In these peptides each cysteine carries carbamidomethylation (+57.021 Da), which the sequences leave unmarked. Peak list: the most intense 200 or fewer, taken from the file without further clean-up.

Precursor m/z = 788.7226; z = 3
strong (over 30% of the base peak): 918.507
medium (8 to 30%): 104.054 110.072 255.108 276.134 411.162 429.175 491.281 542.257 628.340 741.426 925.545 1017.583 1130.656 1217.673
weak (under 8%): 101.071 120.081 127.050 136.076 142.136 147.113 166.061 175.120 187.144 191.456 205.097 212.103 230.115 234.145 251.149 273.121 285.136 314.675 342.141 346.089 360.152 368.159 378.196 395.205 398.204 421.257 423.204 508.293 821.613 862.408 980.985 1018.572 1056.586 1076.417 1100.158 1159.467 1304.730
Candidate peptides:
1. DDDLFHSYTTIMALIHLGSSK: high
Formula: C105H162N26O34S | Calculated monoisotopic mass: 2363.1467 Da | Mass error: -0.3 ppm | Matched intensity: 27% | Bonds covered: 9 of 20 | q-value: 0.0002 | Protein match: F-box only protein 22 (FBXO22, Q8NEZ5)
Explained peaks:
y1	147.113
y2	234.145
y4	378.196
y5	491.281
y6	628.340
y6(2+)	314.675
y7	741.426
y9	925.545
y10	1056.586
b3	346.089
b9-H2O	1076.417
int HLGS	395.205
int IHLG	421.257
imm M	104.054
imm H	110.072
imm F	120.081
imm Y	136.076

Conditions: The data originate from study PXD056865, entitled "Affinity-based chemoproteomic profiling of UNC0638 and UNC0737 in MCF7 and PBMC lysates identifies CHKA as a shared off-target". Organism of origin: Homo sapiens. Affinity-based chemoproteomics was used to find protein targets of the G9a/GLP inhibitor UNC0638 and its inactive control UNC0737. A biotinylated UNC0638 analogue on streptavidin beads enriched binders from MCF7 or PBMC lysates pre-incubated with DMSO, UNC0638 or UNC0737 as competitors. Conditions of this sample: strain: MCF7; material: whole cell lysate; extract: affinity pull-down on immobilised UNC0965 (biotinylated UNC0638). Proteins were proteolysed with trypsin. Acquisition instrument: Q Exactive. Fragments with a clear isotope pattern were recalculated as singly charged ions.